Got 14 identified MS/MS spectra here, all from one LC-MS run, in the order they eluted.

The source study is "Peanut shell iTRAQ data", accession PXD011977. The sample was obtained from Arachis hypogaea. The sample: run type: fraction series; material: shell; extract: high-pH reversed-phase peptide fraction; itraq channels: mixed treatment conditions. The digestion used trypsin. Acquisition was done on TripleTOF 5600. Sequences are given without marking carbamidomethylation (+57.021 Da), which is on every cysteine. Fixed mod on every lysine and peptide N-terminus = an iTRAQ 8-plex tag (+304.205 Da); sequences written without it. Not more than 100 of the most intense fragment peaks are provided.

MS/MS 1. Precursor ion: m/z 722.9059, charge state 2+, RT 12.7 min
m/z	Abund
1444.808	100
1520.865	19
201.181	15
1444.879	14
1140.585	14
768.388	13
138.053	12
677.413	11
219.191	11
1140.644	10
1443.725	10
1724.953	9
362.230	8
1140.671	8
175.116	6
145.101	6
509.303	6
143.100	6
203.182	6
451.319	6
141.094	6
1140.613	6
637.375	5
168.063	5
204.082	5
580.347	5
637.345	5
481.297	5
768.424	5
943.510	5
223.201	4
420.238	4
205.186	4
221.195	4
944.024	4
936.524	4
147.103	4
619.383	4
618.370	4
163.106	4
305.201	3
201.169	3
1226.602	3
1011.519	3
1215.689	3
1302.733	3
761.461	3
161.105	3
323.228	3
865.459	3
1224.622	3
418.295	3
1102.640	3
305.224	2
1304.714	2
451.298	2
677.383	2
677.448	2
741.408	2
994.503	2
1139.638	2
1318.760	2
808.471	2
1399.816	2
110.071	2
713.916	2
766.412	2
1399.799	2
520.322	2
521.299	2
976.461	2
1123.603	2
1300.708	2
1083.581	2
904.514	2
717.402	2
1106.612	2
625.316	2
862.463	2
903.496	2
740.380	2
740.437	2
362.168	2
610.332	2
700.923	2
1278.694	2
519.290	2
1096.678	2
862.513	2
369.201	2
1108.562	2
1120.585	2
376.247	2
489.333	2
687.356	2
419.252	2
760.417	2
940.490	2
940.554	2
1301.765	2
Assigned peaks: prec = 1444.808, b5 = 768.388, y3 = 677.413, b1 = 362.230, b2 = 509.303, y1 = 451.319, b3 = 580.347, y6 = 936.524, b6 = 865.459, b7 = 994.503, prec-H2O^2 = 713.916, y7 = 1083.581
First choice: GFAGMPEK
Reliability: 0.90
Could also be: none found
Formula: C51[13C]14H105N15[15N]2O17S
Precursor mass error: -2.3 ppm
Matched intensity: 32%
Order not fixed by the main ion series: G4-M5

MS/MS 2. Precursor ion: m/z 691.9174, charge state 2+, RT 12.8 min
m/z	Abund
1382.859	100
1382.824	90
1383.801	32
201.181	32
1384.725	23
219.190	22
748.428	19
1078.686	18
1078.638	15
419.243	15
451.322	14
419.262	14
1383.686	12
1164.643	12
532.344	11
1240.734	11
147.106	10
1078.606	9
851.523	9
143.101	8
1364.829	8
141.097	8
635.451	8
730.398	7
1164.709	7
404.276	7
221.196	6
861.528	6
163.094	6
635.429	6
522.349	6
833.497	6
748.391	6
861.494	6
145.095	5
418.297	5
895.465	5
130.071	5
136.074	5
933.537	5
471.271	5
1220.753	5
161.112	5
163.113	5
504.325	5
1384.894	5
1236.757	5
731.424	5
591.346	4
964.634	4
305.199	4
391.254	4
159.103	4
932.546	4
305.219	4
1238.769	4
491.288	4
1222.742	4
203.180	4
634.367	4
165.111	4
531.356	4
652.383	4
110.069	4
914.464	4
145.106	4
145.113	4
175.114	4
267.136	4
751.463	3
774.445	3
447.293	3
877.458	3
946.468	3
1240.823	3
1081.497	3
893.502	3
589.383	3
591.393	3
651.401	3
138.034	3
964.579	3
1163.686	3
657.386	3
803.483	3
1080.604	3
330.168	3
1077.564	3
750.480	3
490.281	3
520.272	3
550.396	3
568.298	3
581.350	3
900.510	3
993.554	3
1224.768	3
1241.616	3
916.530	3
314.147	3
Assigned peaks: prec = 1382.859, b4 = 748.428, y1 = 451.322, b1 = 419.262, b2 = 532.344, y5 = 851.523, b4-H2O = 730.398, y3 = 635.429, y2 = 522.349, y5-H2O = 833.497, b5 = 861.494, a1 = 391.254, b6 = 932.546, y4 = 750.480
First choice: NLTDLAK
Reliability: 0.90
Could also be: none found
Formula: C47[13C]14H107N15[15N]2O18
Precursor mass error: -13.6 ppm
Matched intensity: 26%
Organism: Arachis hypogaea
Order not fixed by the main ion series: none

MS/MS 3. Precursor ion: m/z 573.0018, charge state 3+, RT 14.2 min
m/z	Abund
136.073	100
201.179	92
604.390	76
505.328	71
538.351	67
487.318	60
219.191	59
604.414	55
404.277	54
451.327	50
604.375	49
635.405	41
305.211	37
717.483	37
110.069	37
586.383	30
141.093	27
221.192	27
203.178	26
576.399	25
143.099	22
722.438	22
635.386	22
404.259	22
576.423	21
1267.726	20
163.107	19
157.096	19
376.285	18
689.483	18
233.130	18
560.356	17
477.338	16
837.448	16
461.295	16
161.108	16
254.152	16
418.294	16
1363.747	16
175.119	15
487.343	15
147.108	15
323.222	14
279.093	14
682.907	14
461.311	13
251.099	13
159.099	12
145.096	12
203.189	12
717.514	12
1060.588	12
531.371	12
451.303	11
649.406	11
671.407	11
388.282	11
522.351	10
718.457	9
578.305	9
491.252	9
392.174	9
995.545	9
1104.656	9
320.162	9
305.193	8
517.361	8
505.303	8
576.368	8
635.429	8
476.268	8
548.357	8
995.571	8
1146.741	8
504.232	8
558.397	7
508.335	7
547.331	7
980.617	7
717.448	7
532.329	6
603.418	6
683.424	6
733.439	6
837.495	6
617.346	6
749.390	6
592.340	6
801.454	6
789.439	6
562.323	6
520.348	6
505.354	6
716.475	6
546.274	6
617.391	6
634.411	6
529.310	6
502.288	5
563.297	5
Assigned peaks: Imm-Y = 136.073, b3 = 604.390, b2 = 505.328, y2 = 538.351, b2-H2O = 487.318, b1 = 404.277, y1 = 451.327, y3 = 635.405, intact tag = 305.211, b4 = 717.483, b3-H2O = 586.383, a3 = 576.399, y4 = 722.438, a1 = 376.285, a4 = 689.483, a2 = 477.338, y5 = 837.448, int(VIYD) = 491.252, b6 = 995.571, y2-H2O = 520.348, y3-H2O = 617.391
First choice: VTVIYDSPSK
Reliability: 0.99
Could also be: none found
Formula: C64[13C]14H129N17[15N]2O23
Precursor mass error: -4.9 ppm
Matched intensity: 40%
Order not fixed by the main ion series: none

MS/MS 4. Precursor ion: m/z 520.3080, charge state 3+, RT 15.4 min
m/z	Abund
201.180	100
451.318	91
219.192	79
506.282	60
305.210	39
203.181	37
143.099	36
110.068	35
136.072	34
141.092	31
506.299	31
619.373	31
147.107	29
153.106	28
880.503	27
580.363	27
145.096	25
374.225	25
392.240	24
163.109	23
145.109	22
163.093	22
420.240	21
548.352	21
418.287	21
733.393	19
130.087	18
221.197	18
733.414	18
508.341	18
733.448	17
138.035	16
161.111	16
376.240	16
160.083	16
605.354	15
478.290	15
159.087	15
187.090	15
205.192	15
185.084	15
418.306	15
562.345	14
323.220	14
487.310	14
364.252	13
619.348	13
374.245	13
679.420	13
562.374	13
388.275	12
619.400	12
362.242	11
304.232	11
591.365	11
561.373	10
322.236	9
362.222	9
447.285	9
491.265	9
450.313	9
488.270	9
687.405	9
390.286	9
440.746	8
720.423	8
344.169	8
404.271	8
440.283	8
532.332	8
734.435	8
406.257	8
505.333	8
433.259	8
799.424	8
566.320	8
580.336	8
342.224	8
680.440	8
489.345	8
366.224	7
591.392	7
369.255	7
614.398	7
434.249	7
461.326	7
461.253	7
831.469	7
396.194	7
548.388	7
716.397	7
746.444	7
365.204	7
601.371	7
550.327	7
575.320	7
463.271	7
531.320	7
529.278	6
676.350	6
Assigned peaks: y1 = 451.318, b2 = 506.282, intact tag = 305.210, b3 = 619.373, y2 = 580.363, b1 = 392.240, b4 = 733.414, a2 = 478.290, y2-H2O = 562.345, a1 = 364.252, y3 = 679.420, a3 = 591.365, b2-H2O = 488.270, b4-NH3 = 716.397, b3-H2O = 601.371
First choice: SNLNFVEK
Reliability: 0.99
Could also be: none found
Formula: C56[13C]14H115N17[15N]2O20
Precursor mass error: +2.9 ppm
Matched intensity: 22%
Order not fixed by the main ion series: none

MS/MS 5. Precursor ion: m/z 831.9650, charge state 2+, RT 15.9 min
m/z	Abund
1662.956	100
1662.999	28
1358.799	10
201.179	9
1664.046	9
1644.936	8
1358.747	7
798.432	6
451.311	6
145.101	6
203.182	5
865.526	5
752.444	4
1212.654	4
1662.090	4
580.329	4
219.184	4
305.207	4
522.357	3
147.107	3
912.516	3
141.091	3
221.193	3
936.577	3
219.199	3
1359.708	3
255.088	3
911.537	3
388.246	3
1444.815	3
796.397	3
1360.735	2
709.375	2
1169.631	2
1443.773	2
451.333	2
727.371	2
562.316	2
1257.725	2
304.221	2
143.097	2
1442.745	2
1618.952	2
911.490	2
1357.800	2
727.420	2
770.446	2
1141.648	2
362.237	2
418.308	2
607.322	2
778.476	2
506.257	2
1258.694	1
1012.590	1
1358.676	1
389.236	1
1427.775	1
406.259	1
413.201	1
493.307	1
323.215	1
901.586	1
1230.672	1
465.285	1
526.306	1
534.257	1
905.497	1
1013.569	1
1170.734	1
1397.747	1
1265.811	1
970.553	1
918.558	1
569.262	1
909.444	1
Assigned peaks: prec = 1662.956, b5 = 798.432, y1 = 451.311, y5 = 865.526, y4 = 752.444, b9 = 1212.654, b3 = 580.329, y2 = 522.357, y6 = 936.577, b4-H2O = 709.375, b3-H2O = 562.316, b1 = 406.259, y6-H2O = 918.558
First choice: TSSFALTEAK
Reliability: 0.90
Could also be: none found
Formula: C60[13C]14H123N17[15N]2O23
Precursor mass error: -17.7 ppm
Matched intensity: 43%
Order not fixed by the main ion series: T7-E8

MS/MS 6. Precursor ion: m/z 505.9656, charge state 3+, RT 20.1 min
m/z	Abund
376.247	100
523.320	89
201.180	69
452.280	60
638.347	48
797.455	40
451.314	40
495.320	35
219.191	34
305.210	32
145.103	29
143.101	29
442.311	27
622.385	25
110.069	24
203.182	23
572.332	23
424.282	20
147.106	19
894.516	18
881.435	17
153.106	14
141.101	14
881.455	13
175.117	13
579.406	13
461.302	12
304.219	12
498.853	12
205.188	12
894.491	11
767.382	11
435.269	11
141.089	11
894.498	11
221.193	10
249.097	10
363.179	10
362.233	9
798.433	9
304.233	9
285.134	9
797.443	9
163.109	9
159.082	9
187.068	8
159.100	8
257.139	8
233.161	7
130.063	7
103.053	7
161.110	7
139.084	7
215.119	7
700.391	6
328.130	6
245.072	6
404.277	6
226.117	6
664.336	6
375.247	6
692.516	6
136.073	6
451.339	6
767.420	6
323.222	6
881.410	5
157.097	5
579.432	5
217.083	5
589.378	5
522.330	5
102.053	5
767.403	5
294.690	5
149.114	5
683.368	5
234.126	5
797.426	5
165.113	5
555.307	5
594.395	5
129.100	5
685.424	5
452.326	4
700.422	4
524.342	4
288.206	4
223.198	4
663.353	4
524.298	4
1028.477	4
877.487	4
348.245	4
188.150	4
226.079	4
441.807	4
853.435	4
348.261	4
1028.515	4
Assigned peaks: b1 = 376.247, b2 = 523.320, a2 = 495.320, b3 = 622.385, Imm-H = 110.069, y4 = 572.332, y1 = 175.117, y3 = 435.269, y7 = 894.498, int(PQH) = 363.179, y6 = 797.443, y5 = 700.391, y5-NH3 = 683.368, y4-NH3 = 555.307, a3 = 594.395, y2 = 288.206, a1 = 348.261
First choice: AFVPPQHFIR
Reliability: 0.99
Could also be: none found
Formula: C66[13C]7H110N19[15N]O15
Precursor mass error: +5.6 ppm
Matched intensity: 28%
Order not fixed by the main ion series: none

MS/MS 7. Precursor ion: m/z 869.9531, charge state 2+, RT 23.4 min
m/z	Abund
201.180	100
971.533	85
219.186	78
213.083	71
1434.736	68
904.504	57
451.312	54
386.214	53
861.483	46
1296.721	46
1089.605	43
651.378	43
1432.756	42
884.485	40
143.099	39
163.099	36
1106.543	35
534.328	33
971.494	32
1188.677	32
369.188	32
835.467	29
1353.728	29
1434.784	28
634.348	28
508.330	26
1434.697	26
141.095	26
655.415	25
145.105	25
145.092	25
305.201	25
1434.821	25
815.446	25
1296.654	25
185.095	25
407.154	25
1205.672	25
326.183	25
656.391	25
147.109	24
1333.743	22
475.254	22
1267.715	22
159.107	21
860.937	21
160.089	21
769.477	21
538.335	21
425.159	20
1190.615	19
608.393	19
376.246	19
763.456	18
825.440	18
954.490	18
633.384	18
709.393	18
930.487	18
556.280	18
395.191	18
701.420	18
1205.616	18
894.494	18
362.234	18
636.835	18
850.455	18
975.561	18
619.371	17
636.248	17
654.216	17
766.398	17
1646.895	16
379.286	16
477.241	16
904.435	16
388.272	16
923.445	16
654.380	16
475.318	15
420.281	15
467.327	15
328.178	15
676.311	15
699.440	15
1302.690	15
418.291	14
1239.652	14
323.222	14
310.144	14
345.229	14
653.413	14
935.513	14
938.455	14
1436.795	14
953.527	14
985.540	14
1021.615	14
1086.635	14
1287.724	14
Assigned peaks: y8 = 904.504, y4 = 386.214, b10-H2O = 1432.756, y10 = 1106.543, b2 = 534.328, y4-NH3 = 369.188, b9 = 1353.728, b3 = 633.384, y11 = 1205.616
First choice: TQVSDYELIPGGR
Reliability: 0.90
Could also be: none found
Formula: C69[13C]7H123N20[15N]O25
Precursor mass error: -16.5 ppm
Matched intensity: 12%
Order not fixed by the main ion series: T1-Q2, S4-D5, Y6-I9, P10-R13

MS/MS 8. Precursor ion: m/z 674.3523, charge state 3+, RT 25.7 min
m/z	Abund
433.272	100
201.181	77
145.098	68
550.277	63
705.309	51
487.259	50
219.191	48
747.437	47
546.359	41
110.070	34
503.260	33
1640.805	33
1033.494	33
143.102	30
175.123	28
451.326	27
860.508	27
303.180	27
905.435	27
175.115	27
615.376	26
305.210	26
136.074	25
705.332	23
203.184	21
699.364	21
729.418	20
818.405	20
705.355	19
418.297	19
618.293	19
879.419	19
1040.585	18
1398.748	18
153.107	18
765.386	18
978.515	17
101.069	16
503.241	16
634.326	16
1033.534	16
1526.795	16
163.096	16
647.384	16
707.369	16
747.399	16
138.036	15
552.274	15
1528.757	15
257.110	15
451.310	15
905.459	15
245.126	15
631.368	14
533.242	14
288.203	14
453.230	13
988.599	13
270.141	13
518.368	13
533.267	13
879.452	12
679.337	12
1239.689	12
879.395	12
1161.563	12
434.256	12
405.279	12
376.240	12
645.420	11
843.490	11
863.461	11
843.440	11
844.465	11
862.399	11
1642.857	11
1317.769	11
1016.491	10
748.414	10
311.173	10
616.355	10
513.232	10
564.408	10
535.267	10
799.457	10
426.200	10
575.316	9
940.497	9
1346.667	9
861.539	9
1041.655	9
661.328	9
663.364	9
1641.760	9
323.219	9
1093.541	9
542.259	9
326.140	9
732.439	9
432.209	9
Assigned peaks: b1 = 433.272, y6 = 705.309, b4 = 747.437, b2 = 546.359, y4 = 503.260, y9 = 1033.494, y1 = 175.123, b5 = 860.508, y2 = 303.180, y8 = 905.435, b3-H2O = 615.376, b4-H2O = 729.418, y7 = 818.405, y5 = 618.293, y8^2 = 453.230, b6 = 988.599, a2 = 518.368, y10 = 1161.563, a1 = 405.279, b5-NH3 = 843.490, b3-NH3 = 616.355
First choice: QISNLQQSISDAEQR
Reliability: 0.99
Could also be: none found
Formula: C76[13C]7H141N26[15N]O31
Precursor mass error: -7.0 ppm
Matched intensity: 30%
Organism: Homo sapiens
Order not fixed by the main ion series: S3-N4, A12-E13

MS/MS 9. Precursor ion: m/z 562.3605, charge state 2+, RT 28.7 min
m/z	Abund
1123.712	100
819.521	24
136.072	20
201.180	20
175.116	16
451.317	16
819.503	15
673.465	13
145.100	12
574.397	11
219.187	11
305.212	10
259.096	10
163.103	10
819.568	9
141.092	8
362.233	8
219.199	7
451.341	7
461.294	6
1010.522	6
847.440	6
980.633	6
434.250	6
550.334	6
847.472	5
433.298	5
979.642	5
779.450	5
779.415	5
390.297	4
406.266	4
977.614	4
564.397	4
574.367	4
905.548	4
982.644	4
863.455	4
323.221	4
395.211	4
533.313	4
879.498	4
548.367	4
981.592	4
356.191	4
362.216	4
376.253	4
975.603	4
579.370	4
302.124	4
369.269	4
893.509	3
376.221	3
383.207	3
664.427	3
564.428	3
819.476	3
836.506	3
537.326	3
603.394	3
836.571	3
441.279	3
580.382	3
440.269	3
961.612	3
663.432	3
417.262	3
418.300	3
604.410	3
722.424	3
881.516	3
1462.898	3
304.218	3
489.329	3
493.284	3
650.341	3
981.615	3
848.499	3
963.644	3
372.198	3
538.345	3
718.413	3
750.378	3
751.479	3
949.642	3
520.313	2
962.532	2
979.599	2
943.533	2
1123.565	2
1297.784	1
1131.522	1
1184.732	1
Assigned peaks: prec = 1123.712, y1 = 175.116, b4 = 673.465, b3 = 574.397, intact tag = 305.212, b1 = 362.233, b2 = 461.294, y4 = 550.334, y4-NH3 = 533.313, b5 = 836.506, y5 = 663.432
First choice: GVLVYLR
Reliability: 0.90
Could also be: none found
Formula: C46[13C]7H90N13[15N]O12
Precursor mass error: -0.3 ppm
Matched intensity: 31%
Order not fixed by the main ion series: none

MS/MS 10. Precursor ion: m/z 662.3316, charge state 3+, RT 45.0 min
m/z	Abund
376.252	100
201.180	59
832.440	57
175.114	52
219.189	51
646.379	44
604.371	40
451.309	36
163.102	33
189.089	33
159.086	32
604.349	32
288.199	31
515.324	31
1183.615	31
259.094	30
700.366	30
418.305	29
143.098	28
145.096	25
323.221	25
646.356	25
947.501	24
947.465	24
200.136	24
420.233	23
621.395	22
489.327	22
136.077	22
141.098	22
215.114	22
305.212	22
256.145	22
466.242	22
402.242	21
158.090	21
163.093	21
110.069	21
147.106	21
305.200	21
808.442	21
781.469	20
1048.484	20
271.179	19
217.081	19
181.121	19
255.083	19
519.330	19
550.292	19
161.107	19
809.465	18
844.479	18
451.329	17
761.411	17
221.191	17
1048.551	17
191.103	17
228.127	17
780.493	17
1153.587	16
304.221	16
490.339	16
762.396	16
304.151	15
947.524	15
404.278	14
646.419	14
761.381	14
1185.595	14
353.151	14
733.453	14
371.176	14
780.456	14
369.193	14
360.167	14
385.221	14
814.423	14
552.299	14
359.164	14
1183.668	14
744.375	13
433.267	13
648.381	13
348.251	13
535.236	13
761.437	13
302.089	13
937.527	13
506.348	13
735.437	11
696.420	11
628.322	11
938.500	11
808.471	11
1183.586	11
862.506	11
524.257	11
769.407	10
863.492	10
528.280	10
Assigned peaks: b1 = 376.252, y7 = 832.440, y5 = 646.379, b3 = 604.371, y2 = 288.199, y4 = 515.324, y8 = 947.465, b2 = 489.327, intact tag = 305.212, y3 = 402.242, y1-NH3 = 158.090, b5 = 808.442, y2-NH3 = 271.179, y6 = 761.411, b8 = 1153.587, a5 = 780.456, y3-NH3 = 385.221, y7-H2O = 814.423, y6-NH3 = 744.375, a1 = 348.251
First choice: ALDGFETDADMLNIR
Reliability: 0.99
Could also be: none found
Formula: C78[13C]7H137N22[15N]O29S
Precursor mass error: -7.5 ppm
Matched intensity: 26%
Order not fixed by the main ion series: G4-F5, E6-T7, I14-R15

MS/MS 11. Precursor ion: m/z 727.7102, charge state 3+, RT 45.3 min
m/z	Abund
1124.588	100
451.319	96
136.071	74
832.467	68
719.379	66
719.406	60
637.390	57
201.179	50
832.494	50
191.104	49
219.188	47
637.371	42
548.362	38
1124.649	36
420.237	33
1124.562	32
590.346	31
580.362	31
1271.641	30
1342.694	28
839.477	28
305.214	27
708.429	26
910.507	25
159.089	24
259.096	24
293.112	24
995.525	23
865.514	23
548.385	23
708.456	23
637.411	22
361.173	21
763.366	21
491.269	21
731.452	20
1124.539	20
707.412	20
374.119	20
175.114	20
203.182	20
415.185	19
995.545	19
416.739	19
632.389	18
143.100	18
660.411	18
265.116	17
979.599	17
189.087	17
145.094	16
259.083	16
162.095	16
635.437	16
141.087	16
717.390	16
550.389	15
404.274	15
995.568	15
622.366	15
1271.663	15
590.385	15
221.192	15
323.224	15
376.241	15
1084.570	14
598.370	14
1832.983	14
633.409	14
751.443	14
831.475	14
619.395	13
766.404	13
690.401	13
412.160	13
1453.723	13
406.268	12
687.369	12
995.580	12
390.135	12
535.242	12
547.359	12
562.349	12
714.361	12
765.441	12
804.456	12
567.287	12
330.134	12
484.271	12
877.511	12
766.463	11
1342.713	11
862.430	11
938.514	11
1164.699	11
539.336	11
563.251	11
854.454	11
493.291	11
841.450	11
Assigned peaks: b7 = 1124.588, y1 = 451.319, b5 = 832.467, b4 = 719.379, y3 = 637.390, b1 = 420.237, b3 = 590.346, y2 = 580.362, b8 = 1271.641, b9 = 1342.694, intact tag = 305.214, y4 = 708.429, y6 = 910.507, b6 = 995.525, b2 = 491.269, y4-H2O = 690.401, int(ELYE) = 535.242, a3 = 562.349
First choice: DAVELYEFAMAGEK
Reliability: 0.99
Could also be: none found
Formula: C84[13C]14H153N21[15N]2O30S
Precursor mass error: -9.0 ppm
Matched intensity: 30%
Organism: Arachis hypogaea
Order not fixed by the main ion series: none

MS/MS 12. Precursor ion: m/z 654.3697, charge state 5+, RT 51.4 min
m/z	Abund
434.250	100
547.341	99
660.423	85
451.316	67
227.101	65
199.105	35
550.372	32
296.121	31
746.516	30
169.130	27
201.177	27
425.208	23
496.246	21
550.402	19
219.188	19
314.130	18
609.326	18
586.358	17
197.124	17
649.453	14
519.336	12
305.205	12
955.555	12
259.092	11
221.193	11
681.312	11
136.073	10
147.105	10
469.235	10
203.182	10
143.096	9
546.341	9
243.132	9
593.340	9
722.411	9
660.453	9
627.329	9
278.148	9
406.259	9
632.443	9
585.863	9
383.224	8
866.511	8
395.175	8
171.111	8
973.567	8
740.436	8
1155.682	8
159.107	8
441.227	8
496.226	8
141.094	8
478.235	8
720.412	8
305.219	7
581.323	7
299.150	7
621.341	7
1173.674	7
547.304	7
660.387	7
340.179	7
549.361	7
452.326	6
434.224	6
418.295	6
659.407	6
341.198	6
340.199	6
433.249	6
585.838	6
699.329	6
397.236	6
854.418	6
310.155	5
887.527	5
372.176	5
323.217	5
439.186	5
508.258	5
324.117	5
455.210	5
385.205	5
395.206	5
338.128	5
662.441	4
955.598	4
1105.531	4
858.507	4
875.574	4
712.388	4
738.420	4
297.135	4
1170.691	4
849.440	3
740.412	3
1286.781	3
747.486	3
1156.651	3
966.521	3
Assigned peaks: b1 = 434.250, b2 = 547.341, b3 = 660.423, y1 = 451.316, y4 = 746.516, y3 = 649.453, a2 = 519.336, b6-H2O = 955.555, a1 = 406.259, y8^2 = 585.863, b6 = 973.567, b8 = 1173.674, int(ELE) = 372.176, y5-NH3 = 858.507, y8 = 1170.691
First choice: ELIPESVTIIPELEETPPTEPVVK
Reliability: 0.90
Could also be: none found
Formula: C135[13C]14H247N31[15N]2O47
Precursor mass error: -7.4 ppm
Matched intensity: 35%
Order not fixed by the main ion series: P4-S6, V7-T8, I9-T16, P17-E20

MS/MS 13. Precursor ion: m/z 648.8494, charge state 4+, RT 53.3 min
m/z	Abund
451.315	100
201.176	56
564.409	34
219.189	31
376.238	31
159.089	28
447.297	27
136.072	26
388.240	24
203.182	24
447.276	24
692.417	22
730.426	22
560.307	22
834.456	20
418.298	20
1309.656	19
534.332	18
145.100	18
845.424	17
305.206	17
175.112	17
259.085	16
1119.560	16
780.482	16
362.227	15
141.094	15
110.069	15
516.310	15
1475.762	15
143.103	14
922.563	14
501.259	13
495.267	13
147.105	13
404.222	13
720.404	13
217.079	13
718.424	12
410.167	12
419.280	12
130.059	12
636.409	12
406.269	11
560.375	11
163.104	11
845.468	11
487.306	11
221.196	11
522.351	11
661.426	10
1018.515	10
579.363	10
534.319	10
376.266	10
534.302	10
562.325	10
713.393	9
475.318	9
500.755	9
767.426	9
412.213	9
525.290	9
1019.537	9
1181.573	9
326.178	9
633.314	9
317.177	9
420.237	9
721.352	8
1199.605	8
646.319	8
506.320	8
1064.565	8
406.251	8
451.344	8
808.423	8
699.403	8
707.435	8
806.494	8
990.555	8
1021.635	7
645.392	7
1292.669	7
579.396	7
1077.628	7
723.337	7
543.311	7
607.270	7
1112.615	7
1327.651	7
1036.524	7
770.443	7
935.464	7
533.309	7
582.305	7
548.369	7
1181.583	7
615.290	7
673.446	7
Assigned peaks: y1 = 451.315, y2 = 564.409, Imm-W = 159.089, a3 = 692.417, b4 = 834.456, b8-H2O = 1309.656, y4 = 780.482, b2-H2O = 516.310, y6 = 922.563, b3 = 720.404, b1 = 406.269, b6-H2O = 1018.515, b2 = 534.319, b7 = 1199.605, a2 = 506.320, y7 = 1021.635, b8 = 1327.651, b6 = 1036.524, y11-NH3^2 = 770.443, b7-H2O = 1181.583
First choice: TQWNTTYQMLVAASELK
Reliability: 0.99
Could also be: none found
Formula: C102[13C]14H186N28[15N]2O34S
Precursor mass error: -7.5 ppm
Matched intensity: 26%
Order not fixed by the main ion series: M9-L10, S14-E15

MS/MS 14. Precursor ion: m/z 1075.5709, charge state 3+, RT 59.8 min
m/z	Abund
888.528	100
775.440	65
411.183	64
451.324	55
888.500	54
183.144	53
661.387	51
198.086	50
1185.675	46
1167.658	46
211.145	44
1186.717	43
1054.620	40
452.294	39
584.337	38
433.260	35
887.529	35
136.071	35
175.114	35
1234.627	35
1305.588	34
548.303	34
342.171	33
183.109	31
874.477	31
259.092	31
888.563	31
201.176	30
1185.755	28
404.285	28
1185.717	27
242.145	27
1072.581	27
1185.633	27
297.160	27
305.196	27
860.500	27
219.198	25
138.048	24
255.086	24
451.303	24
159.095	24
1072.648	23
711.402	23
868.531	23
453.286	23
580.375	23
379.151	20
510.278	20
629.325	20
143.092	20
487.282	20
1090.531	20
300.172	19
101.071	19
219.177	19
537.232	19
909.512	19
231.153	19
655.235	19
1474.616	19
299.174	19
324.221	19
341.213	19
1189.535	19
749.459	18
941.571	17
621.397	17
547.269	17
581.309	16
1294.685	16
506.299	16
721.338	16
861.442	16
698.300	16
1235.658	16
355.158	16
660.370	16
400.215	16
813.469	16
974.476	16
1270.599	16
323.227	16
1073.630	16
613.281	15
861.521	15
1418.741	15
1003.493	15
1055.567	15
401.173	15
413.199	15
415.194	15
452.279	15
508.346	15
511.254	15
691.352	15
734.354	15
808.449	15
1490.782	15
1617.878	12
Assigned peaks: b4 = 775.440, y1 = 451.324, b5 = 888.500, b3 = 661.387, b8 = 1185.675, b8-H2O = 1167.658, b2 = 548.303, y4 = 874.477, b7 = 1072.581, y3 = 711.402, y6 = 1090.531, Imm-Q = 101.071, y10 = 1418.741, y5 = 1003.493, b7-NH3 = 1055.567
First choice: QDLNLPSLPIIQVAIASGSEYMEK
Reliability: 0.99
Could also be: none found
Formula: C130[13C]14H238N34[15N]2O44S
Precursor mass error: -22.2 ppm
Matched intensity: 20%
Order not fixed by the main ion series: Q1-D2, P6-S7, P9-A14, I15-G18, M22-E23